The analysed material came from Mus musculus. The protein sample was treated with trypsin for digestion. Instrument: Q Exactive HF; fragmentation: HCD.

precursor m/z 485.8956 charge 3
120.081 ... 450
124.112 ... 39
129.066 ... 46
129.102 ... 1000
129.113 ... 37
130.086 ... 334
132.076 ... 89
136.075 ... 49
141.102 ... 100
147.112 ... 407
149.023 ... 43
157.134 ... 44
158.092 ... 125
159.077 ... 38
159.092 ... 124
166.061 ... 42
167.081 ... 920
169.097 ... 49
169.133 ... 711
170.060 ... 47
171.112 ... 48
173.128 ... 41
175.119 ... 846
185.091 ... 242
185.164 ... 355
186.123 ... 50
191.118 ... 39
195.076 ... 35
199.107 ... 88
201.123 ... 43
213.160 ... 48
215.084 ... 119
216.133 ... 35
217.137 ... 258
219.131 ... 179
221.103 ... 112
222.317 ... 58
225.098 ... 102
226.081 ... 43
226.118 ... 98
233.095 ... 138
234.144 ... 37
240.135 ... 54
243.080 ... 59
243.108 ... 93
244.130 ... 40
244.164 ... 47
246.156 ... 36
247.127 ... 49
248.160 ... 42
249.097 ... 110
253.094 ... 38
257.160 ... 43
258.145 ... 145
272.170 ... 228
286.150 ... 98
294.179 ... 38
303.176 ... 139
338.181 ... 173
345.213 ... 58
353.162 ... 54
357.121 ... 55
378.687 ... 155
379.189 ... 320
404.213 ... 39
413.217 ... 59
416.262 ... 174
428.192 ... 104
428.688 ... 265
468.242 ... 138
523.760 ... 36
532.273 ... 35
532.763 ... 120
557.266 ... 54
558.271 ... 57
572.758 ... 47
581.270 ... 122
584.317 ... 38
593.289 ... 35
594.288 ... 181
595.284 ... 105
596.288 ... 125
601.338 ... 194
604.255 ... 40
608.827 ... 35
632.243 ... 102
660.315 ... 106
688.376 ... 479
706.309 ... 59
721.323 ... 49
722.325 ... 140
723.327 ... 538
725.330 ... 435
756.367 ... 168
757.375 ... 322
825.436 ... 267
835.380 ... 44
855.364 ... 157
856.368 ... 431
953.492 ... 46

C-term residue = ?
The residue is arginine (R).

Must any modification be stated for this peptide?
No, there is none to report.

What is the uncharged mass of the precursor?
By the relation M = (m/z − 1.00728) × 3, M is 1454.665 Da.

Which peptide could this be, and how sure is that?
EMNQQHSGQIQR (confidence 99%)

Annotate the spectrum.
175.119 (y1); 688.376 (y6); 825.436 (y7); 601.338 (y5); 416.262 (y3); 303.176 (y2); 468.242 (y8-H2O^2+); 233.095 (a2); 158.092 (y1-NH3); 532.763 (y9-NH3^2+); 286.150 (y2-NH3); 243.080 (b2-H2O); 413.217 (y7^2+); 357.121 (b3-H2O); 953.492 (y8); 404.213 (y7-H2O^2+); 584.317 (y5-NH3); 129.113 (immonium R); 532.273 (y9-H2O^2+)